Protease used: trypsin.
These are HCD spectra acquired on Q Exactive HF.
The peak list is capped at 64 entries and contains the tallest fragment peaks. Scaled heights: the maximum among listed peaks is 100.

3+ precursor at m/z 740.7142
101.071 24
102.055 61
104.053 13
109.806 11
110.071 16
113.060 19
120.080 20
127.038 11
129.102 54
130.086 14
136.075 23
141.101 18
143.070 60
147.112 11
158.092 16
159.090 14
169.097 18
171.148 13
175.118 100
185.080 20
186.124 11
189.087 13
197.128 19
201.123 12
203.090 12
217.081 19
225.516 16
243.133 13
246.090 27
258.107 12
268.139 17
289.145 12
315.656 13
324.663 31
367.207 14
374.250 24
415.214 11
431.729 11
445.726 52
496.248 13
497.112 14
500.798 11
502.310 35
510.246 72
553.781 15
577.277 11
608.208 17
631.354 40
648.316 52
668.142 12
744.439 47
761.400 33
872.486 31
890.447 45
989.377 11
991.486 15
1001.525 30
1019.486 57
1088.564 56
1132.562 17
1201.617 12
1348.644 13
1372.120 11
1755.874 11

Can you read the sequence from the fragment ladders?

Precursor neutral mass is 2219.121 Da (m/z 740.7142, charge state 3+).

The y series goes from the C-terminus, and its starting value is water plus a proton (19.018):
y1 175.118: +156.100 = R
y3 374.250: +199.132 = a gap that fits A + K (order open)
y4 502.310: +128.060 = Q
y5 631.354: +129.044 = E
y6 744.439: +113.085 = L/I
y7 872.486: +128.047 = Q
y8 1001.525: +129.039 = E
y9 1088.564: +87.039 = S
MH+ - last y ion: 1131.56 = a stretch that the mass alone does not identify

Reading from the N-terminal end, the b series starts at a proton (1.007):
b? 268.139: +267.132 = a stretch that the mass alone does not identify
b? 577.277: +309.138 = a stretch that the mass alone does not identify
b? 648.316: +71.039 = A
b? 761.400: +113.084 = L/I
b? 890.447: +129.047 = E
b? 1019.486: +129.039 = E
b? 1132.562: +113.076 = L/I
b? 1348.644: +216.082 = a gap that fits D + T, or E + S (order open)

Partial sequence: [gap 267.132][gap 309.138]ALEELSEQLEQ[gap 199.132]R. L = Leu or Ile.

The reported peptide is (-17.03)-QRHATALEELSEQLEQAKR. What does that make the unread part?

The gap of 267.132 is (-17.03)-QR, calculated 267.133.
The gap of 309.138 is HAT, calculated 309.144.
The gap of 199.132 is AK, calculated 199.132.
Total: 2219.129 Da calculated, 2219.121 Da from the precursor.

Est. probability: 99%
Fragment assignments: {"101.071": "Imm-Q", "102.055": "Imm-E", "110.071": "Imm-H", "158.092": "y(1)-NH3+", "175.118": "y(1)+", "189.087": "internal-SE-CO", "201.123": "internal-LS", "217.081": "internal-SE", "243.133": "internal-LE", "258.107": "internal-EQ", "268.139": "b(2)+", "289.145": "b(5)++", "315.656": "b(6)-H2O++", "324.663": "b(6)++", "374.250": "y(3)+", "415.214": "internal-TALE", "445.726": "b(8)++", "502.310": "y(4)+", "510.246": "b(9)++", "577.277": "b(5)+", "631.354": "y(5)+", "648.316": "b(6)+", "744.439": "y(6)+", "761.400": "b(7)+", "872.486": "y(7)+", "890.447": "b(8)+", "991.486": "a(9)+", "1001.525": "y(8)+", "1019.486": "b(9)+", "1088.564": "y(9)+", "1132.562": "b(10)+", "1348.644": "b(12)+"}